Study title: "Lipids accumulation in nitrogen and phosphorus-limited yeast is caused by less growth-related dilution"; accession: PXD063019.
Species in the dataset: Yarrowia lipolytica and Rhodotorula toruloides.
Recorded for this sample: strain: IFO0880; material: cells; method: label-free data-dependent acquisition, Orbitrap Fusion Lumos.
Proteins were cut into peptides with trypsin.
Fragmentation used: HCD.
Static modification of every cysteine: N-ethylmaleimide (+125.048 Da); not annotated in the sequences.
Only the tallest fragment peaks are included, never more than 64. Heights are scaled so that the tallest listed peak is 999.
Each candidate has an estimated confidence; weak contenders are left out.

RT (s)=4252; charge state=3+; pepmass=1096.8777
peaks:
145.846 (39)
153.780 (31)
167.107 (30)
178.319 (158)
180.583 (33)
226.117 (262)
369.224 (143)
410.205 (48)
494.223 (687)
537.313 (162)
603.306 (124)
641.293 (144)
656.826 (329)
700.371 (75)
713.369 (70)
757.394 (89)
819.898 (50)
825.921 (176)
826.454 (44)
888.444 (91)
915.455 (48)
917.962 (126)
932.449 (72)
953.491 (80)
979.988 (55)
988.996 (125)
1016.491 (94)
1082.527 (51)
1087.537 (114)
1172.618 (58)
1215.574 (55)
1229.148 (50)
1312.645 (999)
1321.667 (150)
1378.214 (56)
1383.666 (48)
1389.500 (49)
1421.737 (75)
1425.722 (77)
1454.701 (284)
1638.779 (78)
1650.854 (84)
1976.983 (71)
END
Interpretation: SASSNSLGQLHGPFAPSPQLPQAQMGYPAPPR (99%)
Molecular formula: C145H222N42O44S
Error: -1.0 ppm
Matched intensity: 75%
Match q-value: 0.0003
Measured neutral mass: 3287.611 Da
Order not shown by the fragments: S1-N5, G8-Q9, L10-H11, G12-F14, P16-S17, P18-Q19, P28-A29, P30-R32
Explained peaks:
369.224,y3
537.313,y5
700.371,y6
757.394,y7
888.444,y8
1016.491,y9
1087.537,y10
1215.574,y11
1312.645,y12
656.826,y12^2
1425.722,y13
713.369,y13^2
1650.854,y15
825.921,y15^2
917.962,y17^2
953.491,y18^2
1229.148,y23^2
1321.667,y25^2
1378.214,y26^2
1421.737,y27^2
1082.527,b11
1383.666,b14
1454.701,b15
1638.779,b17
819.898,b17^2
932.449,b19^2
1976.983,b20
988.996,b20^2
979.988,b20-H2O^2
226.117,internal PQ
410.205,internal PSPQ